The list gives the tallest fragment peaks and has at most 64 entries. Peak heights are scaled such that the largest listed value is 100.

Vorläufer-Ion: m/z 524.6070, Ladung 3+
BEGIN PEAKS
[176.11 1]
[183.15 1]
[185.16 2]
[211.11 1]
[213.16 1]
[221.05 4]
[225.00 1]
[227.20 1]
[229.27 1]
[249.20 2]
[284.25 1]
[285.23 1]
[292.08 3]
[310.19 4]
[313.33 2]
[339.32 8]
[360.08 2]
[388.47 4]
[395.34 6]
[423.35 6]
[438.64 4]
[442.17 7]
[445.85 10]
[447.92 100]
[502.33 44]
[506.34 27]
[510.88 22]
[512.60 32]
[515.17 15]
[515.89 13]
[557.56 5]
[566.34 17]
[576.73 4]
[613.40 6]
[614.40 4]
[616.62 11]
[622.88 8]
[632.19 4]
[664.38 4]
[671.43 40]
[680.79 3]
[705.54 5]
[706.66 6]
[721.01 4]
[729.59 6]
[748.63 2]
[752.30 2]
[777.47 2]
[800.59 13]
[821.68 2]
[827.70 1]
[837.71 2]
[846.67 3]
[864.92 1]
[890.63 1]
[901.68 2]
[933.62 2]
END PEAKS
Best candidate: ETPLQLDHYLSQK
ID confidence: very strong, 99%
Modifications: none | Chemical formula: C70H110N18O23 | Calculated mass: 1570.7991 Da | Mass error: +0.0 ppm | Bond coverage: 6 of 12 | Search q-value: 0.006
Assigned peaks:
m/z 310.19: b3-H2O+
m/z 388.47: y6++
m/z 445.85: y7++
m/z 447.92: y11+++
m/z 502.33: y8++
m/z 566.34: y9++
m/z 622.88: y10++
m/z 664.38: b6-H2O+
m/z 671.43: y11++

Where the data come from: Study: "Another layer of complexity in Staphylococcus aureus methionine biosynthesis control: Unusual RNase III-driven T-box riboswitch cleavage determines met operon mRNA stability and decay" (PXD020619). The biological material was derived from Staphylococcus aureus subsp. aureus str. Newman. Conditions of this sample: strain: Newman; material: cells; medium: chemically defined medium without methionine; treatment: methionine addition after methionine deprivation; dose: 10 mM methionine. Cleaved with trypsin. MS2 resolution: low (0.5 m/z tolerance).